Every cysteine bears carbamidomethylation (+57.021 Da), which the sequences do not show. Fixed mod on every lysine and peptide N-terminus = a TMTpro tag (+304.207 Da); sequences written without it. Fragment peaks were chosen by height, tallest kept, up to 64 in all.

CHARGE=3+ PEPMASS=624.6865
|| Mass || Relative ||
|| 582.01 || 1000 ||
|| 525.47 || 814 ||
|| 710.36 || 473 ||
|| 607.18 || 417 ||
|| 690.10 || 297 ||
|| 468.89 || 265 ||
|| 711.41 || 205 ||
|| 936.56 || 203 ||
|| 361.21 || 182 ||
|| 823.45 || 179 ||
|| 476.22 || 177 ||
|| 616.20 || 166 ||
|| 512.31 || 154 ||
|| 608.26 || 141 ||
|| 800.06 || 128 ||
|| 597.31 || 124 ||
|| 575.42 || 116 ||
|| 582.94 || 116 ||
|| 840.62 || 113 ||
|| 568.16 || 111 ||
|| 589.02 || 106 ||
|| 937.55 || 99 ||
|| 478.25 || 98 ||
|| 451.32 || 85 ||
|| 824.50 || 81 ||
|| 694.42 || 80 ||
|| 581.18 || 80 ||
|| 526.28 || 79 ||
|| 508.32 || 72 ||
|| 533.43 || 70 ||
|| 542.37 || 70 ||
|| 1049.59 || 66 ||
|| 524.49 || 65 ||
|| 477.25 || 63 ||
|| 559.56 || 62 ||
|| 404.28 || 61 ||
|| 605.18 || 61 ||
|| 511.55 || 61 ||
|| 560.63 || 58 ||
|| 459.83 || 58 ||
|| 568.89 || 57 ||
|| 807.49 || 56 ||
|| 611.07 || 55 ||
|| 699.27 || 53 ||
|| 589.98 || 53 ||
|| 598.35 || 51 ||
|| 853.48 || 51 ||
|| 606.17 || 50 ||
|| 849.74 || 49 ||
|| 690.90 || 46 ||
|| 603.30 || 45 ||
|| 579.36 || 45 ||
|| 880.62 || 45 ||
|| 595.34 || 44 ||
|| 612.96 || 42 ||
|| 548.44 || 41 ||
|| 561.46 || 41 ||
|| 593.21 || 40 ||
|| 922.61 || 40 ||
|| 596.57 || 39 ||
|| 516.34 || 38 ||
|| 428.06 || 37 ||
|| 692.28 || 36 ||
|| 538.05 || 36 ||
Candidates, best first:
* FELLEILSFDSVR (0.99)
Modifications: only the fixed ones | Chemical formula: C81[13C]7H139N17[15N]2O25 | Monoisotopic mass: 1871.0365 Da | Error: +0.6 ppm | Bond coverage: 8 of 12 | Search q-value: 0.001 | Protein's organism: Homo sapiens | Measured neutral mass: 1871.038 Da | Order not fixed by the main ion series: F1-L3, S8-F9, V12-R13
Labelled peaks: 361.21 (y3), 476.22 (y4), 710.36 (y6), 823.45 (y7), 468.89 (y8 2+), 533.43 (y9 2+), 694.42 (b3), 807.49 (b4), 1049.59 (b6), 525.47 (b6 2+), 582.01 (b7 2+), 800.06 (b11 2+), 690.10 (b9-H2O 2+), 840.62 (b12-H2O 2+), 936.56 (y8 or b5), 477.25 (y4 iso1), 711.41 (y6 iso1), 824.50 (y7 iso1)

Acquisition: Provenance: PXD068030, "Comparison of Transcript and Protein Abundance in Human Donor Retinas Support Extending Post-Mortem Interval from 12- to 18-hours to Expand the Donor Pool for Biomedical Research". The sample material stems from Homo sapiens. Experimental condition: material: retina (macular punch inferior to fovea); mixed in multiplex: post-mortem interval 12 h and 18 h, 7 donors; fraction: high pH fraction 33% acetonitrile. The proteins had been digested by trypsin. The spectra come from Orbitrap Eclipse, and fragmentation was by CID. Expect fragment mass errors of up to 0.5 m/z.